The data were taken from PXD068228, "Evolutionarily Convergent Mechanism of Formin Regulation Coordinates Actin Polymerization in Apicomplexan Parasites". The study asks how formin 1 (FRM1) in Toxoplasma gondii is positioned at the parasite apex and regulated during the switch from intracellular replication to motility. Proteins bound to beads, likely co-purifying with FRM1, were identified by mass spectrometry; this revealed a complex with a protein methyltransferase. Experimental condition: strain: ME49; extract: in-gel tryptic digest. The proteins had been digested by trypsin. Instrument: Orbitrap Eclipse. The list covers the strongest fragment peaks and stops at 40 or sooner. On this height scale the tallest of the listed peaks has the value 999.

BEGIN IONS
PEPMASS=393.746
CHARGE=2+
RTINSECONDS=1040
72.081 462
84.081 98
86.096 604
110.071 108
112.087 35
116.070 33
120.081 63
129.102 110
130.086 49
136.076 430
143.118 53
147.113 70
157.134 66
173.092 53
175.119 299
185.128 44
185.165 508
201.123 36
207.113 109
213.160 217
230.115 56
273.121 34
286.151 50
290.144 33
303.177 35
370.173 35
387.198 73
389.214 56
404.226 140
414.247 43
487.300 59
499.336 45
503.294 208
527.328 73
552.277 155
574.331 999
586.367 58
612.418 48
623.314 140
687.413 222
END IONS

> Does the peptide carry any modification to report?
The answer is no.

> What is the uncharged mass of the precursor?
A neutral mass of 785.477 Da follows from (m/z − 1.00728) × 2.

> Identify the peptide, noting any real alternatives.
VLAVTQR
Estimated confidence: firm, 99%

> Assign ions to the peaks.
175.119 y1; 303.177 y2; 404.226 y3; 503.294 y4; 574.331 y5; 687.413 y6; 213.160 b2; 286.151 y2-17; 387.198 y3-17; 185.165 a2; 157.134 internal-LA-28; 185.128 internal-LA; 201.123 internal-VT; 230.115 internal-TQ; 72.081 Imm-V; 86.096 Imm-L/I; 112.087 Imm-R-17

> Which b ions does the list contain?
b2.

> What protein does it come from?
Bromodomain-containing protein (TGME49_263580, S8F505), residues 148 to 154.